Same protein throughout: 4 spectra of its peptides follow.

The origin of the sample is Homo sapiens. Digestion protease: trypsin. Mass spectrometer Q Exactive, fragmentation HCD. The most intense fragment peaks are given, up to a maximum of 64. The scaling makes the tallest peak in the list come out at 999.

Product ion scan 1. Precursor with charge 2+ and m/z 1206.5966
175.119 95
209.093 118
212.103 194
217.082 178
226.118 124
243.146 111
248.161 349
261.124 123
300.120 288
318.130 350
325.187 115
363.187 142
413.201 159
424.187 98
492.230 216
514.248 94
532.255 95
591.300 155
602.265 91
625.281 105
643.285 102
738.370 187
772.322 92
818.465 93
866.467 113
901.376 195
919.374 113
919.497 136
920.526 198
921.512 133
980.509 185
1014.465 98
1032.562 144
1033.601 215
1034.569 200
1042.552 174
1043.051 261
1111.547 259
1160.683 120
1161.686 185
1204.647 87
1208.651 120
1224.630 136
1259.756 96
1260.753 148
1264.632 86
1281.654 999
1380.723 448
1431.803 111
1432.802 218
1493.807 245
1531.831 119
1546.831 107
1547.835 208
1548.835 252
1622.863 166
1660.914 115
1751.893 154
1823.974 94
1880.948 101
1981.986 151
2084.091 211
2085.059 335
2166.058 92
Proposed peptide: SETITEEELVGLMNKFVEDTK
Confidence: 0.99
Peak identities:
m/z 248.161: y2
m/z 363.187: y3
m/z 492.230: y4
m/z 591.300: y5
m/z 738.370: y6
m/z 866.467: y7
m/z 980.509: y8
m/z 1111.547: y9
m/z 1224.630: y10
m/z 1281.654: y11
m/z 1380.723: y12
m/z 1493.807: y13
m/z 1622.863: y14
m/z 1751.893: y15
m/z 1880.948: y16
m/z 1981.986: y17
m/z 217.082: b2
m/z 318.130: b3
m/z 532.255: b5
m/z 1264.632: y11-NH3
m/z 300.120: b3-H2O
m/z 413.201: b4-H2O
m/z 514.248: b5-H2O
m/z 901.376: b8-H2O
m/z 1014.465: b9-H2O
m/z 243.146: internal NK

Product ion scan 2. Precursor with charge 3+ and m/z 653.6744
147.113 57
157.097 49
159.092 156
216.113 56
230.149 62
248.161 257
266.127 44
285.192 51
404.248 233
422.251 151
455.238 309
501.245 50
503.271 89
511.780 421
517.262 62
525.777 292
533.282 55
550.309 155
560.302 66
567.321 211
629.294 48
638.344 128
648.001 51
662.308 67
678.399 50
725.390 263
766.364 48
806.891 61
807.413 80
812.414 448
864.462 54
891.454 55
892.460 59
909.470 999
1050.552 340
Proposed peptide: KGVHQKEGWPSSAYGVTK
Confidence: 0.99
Peak identities:
m/z 147.113: y1
m/z 248.161: y2
m/z 404.248: y4
m/z 567.321: y5
m/z 638.344: y6
m/z 725.390: y7
m/z 812.414: y8
m/z 909.470: y9
m/z 455.238: y9++
m/z 285.192: b3
m/z 422.251: b4
m/z 550.309: b5
m/z 678.399: b6
m/z 864.462: b8
m/z 1050.552: b9
m/z 525.777: b9++
m/z 806.891: b15++
m/z 230.149: y2-H2O
m/z 891.454: y9-H2O
m/z 533.282: b5-NH3
m/z 517.262: b9-NH3++
m/z 648.001: parent-NH3+++
m/z 157.097: internal GV
m/z 266.127: internal HQ
m/z 501.245: internal KEGW
m/z 159.092: immonium W
m/z 892.460: y9-H2O iso1

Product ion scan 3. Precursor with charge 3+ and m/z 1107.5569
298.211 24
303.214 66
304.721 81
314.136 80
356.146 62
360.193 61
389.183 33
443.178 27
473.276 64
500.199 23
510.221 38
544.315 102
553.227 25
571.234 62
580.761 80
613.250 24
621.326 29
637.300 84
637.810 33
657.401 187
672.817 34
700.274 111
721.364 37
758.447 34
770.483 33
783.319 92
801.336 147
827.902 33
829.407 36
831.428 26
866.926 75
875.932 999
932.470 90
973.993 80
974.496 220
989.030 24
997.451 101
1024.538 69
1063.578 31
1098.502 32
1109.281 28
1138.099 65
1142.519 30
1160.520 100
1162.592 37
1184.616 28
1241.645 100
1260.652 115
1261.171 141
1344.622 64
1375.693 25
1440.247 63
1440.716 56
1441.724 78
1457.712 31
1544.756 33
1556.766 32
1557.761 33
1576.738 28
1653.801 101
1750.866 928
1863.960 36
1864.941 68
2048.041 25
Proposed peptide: SPEEGAETPVYLALLPPDAEGPHGQFVSEKR
Confidence: 0.98
Peak identities:
m/z 303.214: y2
m/z 1184.616: y10
m/z 1241.645: y11
m/z 621.326: y11++
m/z 1441.724: y13
m/z 721.364: y13++
m/z 1556.766: y14
m/z 1653.801: y15
m/z 1750.866: y16
m/z 875.932: y16++
m/z 1863.960: y17
m/z 932.470: y17++
m/z 989.030: y18++
m/z 2048.041: y19
m/z 1024.538: y19++
m/z 1162.592: y21++
m/z 1260.652: y23++
m/z 1375.693: y25++
m/z 314.136: b3
m/z 443.178: b4
m/z 500.199: b5
m/z 571.234: b6
m/z 700.274: b7
m/z 801.336: b8
m/z 997.451: b10
m/z 1160.520: b11
m/z 1344.622: b13
m/z 1457.712: b14
m/z 866.926: y16-H2O++
m/z 553.227: b6-H2O
m/z 783.319: b8-H2O
m/z 1142.519: b11-H2O
m/z 298.211: internal LAL
m/z 356.146: internal PEE
m/z 360.193: internal PVY
m/z 473.276: internal PVYL
m/z 510.221: internal PPDAE
m/z 544.315: internal PVYLA
m/z 613.250: internal PEEGAE
m/z 657.401: internal PVYLAL
m/z 1557.761: y14 iso1

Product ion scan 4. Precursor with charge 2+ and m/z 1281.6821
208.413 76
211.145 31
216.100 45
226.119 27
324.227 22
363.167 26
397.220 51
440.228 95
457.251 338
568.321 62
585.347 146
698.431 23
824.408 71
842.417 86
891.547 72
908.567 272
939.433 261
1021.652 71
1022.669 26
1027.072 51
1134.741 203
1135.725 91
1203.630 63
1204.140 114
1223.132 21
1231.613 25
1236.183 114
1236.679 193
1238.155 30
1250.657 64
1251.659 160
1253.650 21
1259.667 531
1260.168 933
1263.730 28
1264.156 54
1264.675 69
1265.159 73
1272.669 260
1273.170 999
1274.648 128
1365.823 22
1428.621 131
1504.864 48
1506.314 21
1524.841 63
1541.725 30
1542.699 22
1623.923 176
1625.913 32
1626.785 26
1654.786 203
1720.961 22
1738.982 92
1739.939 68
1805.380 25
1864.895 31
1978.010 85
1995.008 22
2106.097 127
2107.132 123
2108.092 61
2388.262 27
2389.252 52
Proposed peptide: TNFFGTRDVC[Carbamidomethyl]TELLPLIKPQGR
Confidence: 0.99
Peak identities:
m/z 457.251: y4
m/z 585.347: y5
m/z 698.431: y6
m/z 908.567: y8
m/z 1021.652: y9
m/z 1134.741: y10
m/z 1524.841: y13
m/z 1623.923: y14
m/z 1027.072: y18++
m/z 216.100: b2
m/z 363.167: b3
m/z 824.408: b7
m/z 939.433: b8
m/z 1428.621: b12
m/z 1541.725: b13
m/z 1654.786: b14
m/z 1978.010: b17
m/z 2106.097: b18
m/z 2388.262: b21
m/z 440.228: y4-NH3
m/z 568.321: y5-NH3
m/z 891.547: y8-NH3
m/z 1720.961: y15-H2O
m/z 1626.785: a14
m/z 1272.669: parent-H2O++
m/z 1273.170: parent-NH3++
m/z 211.145: internal LP
m/z 226.119: internal PQ
m/z 324.227: internal LLP
m/z 2389.252: b21 iso1

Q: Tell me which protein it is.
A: Carbonyl reductase [NADPH] 1 (CBR1, P16152).

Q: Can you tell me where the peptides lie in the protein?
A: TNFFGTRDVCTELLPLIKPQGR (113-134), SETITEEELVGLMNKFVEDTK (160-180), KGVHQKEGWPSSAYGVTK (181-198), SPEEGAETPVYLALLPPDAEGPHGQFVSEKR (243-273).

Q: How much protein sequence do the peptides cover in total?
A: 92/277 residues (33%).